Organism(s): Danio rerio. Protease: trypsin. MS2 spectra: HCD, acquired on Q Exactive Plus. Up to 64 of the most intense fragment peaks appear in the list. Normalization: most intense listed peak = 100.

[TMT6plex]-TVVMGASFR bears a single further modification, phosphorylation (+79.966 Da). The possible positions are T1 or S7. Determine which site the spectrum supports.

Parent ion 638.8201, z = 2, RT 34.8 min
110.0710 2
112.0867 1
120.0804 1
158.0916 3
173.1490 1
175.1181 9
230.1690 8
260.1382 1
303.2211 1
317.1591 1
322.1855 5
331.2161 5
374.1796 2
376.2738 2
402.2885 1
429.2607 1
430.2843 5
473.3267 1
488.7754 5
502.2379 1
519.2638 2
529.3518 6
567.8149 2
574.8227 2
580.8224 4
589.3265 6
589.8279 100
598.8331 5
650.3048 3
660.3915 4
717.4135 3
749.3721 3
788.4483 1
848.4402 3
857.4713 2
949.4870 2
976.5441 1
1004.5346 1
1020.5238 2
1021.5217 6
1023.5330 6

A modification at S7 accounts for b1 at 331.2161, b2 at 430.2843 and b3 at 529.3518, whereas one at T1 does not. The modification sits at S7, so the peptide is [TMT6plex]-TVVMGAS[Phospho]FR.

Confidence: confident
Ions assigned: 175.1181 y1; 322.1855 y2; 331.2161 b1; 430.2843 b2; 529.3518 b3; 660.3915 b4; 717.4135 b5; 788.4483 b6; 158.0916 y1-NH3; 519.2638 y5-H3PO4; 260.1382 y5-H3PO4²⁺; 650.3048 y6-H3PO4; 749.3721 y7-H3PO4; 848.4402 y8-H3PO4; 857.4713 b7-H3PO4; 1004.5346 b8-H3PO4; 303.2211 a1; 402.2885 a2; 589.8279 prec-H3PO4²⁺; 112.0867 imm R-NH3; 120.0804 imm F; 230.1690 intact tag